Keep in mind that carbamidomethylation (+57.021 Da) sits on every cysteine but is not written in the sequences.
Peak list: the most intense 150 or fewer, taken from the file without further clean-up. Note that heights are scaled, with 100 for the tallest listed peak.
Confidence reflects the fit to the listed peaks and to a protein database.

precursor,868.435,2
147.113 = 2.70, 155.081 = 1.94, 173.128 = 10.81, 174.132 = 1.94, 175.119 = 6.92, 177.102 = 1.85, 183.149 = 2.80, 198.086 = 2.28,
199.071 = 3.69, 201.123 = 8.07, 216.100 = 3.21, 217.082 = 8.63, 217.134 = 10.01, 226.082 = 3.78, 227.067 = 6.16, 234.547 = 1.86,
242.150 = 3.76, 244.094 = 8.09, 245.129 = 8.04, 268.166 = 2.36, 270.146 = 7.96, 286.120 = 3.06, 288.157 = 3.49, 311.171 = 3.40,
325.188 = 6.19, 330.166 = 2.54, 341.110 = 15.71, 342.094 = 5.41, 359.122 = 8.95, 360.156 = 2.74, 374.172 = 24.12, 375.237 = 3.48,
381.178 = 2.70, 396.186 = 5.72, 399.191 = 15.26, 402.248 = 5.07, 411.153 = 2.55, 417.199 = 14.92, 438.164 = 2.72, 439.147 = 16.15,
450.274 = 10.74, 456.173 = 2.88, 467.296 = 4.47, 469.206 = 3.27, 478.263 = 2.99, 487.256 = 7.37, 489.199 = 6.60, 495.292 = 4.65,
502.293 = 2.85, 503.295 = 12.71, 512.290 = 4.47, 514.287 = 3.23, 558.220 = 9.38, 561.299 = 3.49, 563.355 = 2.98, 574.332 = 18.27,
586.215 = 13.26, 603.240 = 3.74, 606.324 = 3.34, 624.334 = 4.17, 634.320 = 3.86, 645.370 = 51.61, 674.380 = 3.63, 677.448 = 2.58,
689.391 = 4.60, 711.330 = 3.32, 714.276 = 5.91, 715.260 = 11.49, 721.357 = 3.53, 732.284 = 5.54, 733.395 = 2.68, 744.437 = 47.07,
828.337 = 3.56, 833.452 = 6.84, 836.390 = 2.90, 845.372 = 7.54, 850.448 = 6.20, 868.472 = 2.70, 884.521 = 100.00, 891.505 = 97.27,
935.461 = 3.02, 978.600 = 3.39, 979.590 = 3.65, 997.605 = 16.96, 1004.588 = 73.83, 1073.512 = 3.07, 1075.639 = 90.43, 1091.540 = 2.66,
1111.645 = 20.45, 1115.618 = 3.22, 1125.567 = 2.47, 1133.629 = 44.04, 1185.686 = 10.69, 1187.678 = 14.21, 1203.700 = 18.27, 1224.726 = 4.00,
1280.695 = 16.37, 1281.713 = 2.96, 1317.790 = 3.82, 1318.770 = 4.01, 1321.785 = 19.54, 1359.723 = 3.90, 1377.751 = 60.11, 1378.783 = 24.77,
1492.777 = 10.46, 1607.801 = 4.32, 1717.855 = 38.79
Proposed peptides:
- QDDPFELFVAATNIR	99%
Calculated mass: 1734.8577 Da
Matched intensity: 51%
Protein match: RNA cytidine acetyltransferase (Nat10, Q8K224)
Position in protein: 89-103
Interpreted peaks: 175.119 is y_1, 216.100 is a_2, 217.134 is internal PF-CO, 226.082 is b_2-H2O, 227.067 is b_2-NH3, 242.150 is internal VAA, 244.094 is b_2, 245.129 is internal PF, 341.110 is b_3-H2O, 342.094 is b_3-NH3, 359.122 is b_3, 360.156 is internal DPF, 374.172 is internal PFE, 402.248 is y_3, 438.164 is b_4-H2O, 439.147 is b_4-NH3, 456.173 is b_4, 487.256 is internal PFEL, 489.199 is internal DPFE, 503.295 is y_4, 574.332 is y_5, 586.215 is b_5-NH3, 603.240 is b_5, 634.320 is internal PFELF, 645.370 is y_6, 714.276 is b_6-H2O, 715.260 is b_6-NH3, 732.284 is b_6, 733.395 is internal PFELFV, 744.437 is y_7, 828.337 is b_7-NH3, 845.372 is b_7, 891.505 is y_8, 1004.588 is y_9, 1115.618 is y_10-H2O, 1133.629 is y_10, 1280.695 is y_11, 1377.751 is y_12, 1492.777 is y_13, 1607.801 is y_14

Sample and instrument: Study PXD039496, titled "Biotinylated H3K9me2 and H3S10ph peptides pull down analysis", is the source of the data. In terms of species, the sample is from Mus musculus. Recorded for this sample: strain: EGFP-SSC cell line; material: spermatogonial stem cell lysate; time: 48 h differentiation co-culture; extract: biotin-streptavidin peptide pull-down, on-bead digest. Protein digestion was performed with trypsin. Instrument for these spectra: Orbitrap Fusion Lumos. Fragments with a clear isotope pattern were recalculated as singly charged ions.